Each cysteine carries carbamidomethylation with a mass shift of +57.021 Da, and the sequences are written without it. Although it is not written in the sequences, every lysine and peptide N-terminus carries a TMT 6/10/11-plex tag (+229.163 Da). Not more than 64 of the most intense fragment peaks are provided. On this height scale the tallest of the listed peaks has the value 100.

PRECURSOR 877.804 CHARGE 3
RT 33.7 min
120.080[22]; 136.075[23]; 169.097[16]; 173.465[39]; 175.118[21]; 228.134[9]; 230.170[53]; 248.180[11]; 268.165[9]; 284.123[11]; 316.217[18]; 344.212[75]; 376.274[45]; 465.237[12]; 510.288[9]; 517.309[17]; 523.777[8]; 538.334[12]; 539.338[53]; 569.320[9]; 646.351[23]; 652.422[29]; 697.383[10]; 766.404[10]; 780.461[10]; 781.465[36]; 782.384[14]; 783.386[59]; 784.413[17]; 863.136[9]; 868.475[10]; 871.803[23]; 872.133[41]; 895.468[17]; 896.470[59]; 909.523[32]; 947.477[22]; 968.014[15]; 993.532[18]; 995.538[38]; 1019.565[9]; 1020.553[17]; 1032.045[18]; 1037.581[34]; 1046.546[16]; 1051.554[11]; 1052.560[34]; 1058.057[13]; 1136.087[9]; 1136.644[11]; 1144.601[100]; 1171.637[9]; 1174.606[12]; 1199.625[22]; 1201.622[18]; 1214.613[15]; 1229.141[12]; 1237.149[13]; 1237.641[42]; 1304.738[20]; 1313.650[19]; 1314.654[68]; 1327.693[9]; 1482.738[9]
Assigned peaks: 175.118 [y1] | 517.309 [y4] | 646.351 [y5] | 968.014 [y16^2] | 1032.045 [y17^2] | 1144.601 [y19^2] | 344.212 [b1] | 569.320 [b3] | 697.383 [b4] | 784.413 [b5] | 947.477 [b6] | 1046.546 [b7] | 1174.606 [b8] | 993.532 [b15^2] | 1058.057 [b16^2] | 1229.141 [b19^2] | 1214.613 [y10-NH3] | 1327.693 [y11-NH3] | 1136.087 [y19-NH3^2] | 766.404 [b5-H2O] | 316.217 [a1] | 871.803 [p-H2O^3] | 872.133 [p-NH3^3] | 136.075 [imm Y] | 230.170 [tag ion]
Interpretation: NPQQSYVQLLNSIRDELQTR
Est. probability: 0.99
Monoisotopic mass: 2630.3979 Da
Cleavages seen: 10 of 19
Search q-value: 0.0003
Protein's organism: Chaetomium thermophilum

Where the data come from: Organism of origin: Thermochaetoides thermophila. Proteins were subjected to digestion with trypsin. The spectra come from Q Exactive Plus, and fragmentation was by HCD.